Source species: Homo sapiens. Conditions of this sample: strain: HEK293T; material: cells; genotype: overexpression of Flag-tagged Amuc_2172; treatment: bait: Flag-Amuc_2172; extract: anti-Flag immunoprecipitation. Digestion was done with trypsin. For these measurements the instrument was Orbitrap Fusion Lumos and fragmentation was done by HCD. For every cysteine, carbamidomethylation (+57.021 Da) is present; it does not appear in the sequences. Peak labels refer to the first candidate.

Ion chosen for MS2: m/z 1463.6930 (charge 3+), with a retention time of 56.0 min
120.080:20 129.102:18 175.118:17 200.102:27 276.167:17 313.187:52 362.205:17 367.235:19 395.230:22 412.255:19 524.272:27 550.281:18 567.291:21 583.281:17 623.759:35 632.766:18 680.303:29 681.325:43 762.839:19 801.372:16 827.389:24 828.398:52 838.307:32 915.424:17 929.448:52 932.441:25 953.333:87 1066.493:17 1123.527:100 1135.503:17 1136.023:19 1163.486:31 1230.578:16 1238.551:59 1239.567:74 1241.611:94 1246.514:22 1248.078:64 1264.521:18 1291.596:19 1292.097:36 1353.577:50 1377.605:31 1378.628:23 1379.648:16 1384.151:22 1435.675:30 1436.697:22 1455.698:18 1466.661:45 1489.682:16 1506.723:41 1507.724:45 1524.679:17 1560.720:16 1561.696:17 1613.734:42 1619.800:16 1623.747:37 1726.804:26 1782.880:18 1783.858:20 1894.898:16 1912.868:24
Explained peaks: 175.118 is y1; 276.167 is y2; 567.291 is y4; 681.325 is y5; 828.398 is y6; 929.448 is y7; 1066.493 is y8; 1123.527 is y9; 1238.551 is y10; 1353.577 is y11; 1466.661 is y12; 1613.734 is y13; 1726.804 is y14; 1912.868 is y16; 1248.078 is y22^2; 1291.596 is y23^2; 1506.723 is y27^2; 838.307 is b7; 953.333 is b8; 1163.486 is b10; 1264.521 is b11; 632.766 is b11^2; 1377.605 is b12; 1524.679 is b13; 762.839 is b13^2; 1623.747 is b14; 1894.898 is b17; 1239.567 is y22-NH3^2; 1246.514 is b11-H2O; 623.759 is b11-H2O^2; 680.303 is b12-H2O^2; 1230.578 is b23-NH3^2; 1379.648 is b26-H2O^2; 200.102 is int(AQ); 362.205 is int(TLF); 583.281 is int(PQGTAQ); 120.080 is immonium F; 1292.097 is y23^2 isotope
Proposed peptides: {"SSECMKDDPITLFVALSPQGTAQGELFLDDGHTFNYQTR": "99%"}
Error: +4.7 ppm; Matched intensity: 67%; Bonds covered: 23 of 38; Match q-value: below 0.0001; Observed mass: 4388.057 Da